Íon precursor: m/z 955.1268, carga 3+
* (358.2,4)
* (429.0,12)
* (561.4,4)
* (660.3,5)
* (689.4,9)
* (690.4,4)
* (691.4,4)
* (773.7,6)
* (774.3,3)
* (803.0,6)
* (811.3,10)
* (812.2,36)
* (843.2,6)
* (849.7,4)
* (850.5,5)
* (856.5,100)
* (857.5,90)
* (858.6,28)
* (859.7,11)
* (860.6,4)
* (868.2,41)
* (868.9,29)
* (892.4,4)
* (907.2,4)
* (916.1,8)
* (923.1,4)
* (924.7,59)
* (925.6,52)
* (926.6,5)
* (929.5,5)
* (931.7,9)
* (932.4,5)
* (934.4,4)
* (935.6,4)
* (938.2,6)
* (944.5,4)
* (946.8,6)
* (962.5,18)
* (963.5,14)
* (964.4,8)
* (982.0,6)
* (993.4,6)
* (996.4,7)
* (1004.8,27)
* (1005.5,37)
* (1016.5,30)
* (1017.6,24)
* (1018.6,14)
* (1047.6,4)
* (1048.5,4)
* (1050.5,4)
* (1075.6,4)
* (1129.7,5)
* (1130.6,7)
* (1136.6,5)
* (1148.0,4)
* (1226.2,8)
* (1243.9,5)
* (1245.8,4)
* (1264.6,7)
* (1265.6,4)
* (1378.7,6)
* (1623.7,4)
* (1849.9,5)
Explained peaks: 856.5 -> y8 | 429.0 -> y8(2+) | 1016.5 -> y9 +C(cam) | 1129.7 -> y10 +L | 689.4 -> b4 | 962.5 -> b6 +C(cam)I | 1136.6 -> b8 +SS | 1264.6 -> b9 +Q | 811.3 -> b12(2+) +LDE | 868.2 -> b13(2+) +L | 924.7 -> b14(2+) +L | 1004.8 -> b15(2+) +C(cam) | 944.5 -> b6-18 | 690.4 -> b4 13C | 963.5 -> b6 13C | 1017.6 -> y9 13C | 1265.6 -> b9 13C
Sequence: (tmt)-SEDQC(cam)ISSQLDELLC(cam)PPTTVEGR [strong]
Mods: a TMT 6/10/11-plex tag on the N-terminus, carbamidomethylation on C5 and carbamidomethylation on C15
Calculated monoisotopic mass: 2862.3578 Da
Mass error: +0.3 ppm
Intensity explained: 43%
Protein: Nuclear receptor coactivator 1 (NCOA1, Q15788)

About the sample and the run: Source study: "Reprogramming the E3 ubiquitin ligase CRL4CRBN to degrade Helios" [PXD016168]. Sample from Homo sapiens. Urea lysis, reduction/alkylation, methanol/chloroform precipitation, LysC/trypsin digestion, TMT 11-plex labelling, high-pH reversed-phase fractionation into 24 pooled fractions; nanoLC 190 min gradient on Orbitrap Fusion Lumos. Proteolysis: trypsin. The spectra come from Orbitrap Fusion Lumos, and fragmentation was by CID. Fragments were measured at unit resolution, so match them within 0.5 m/z.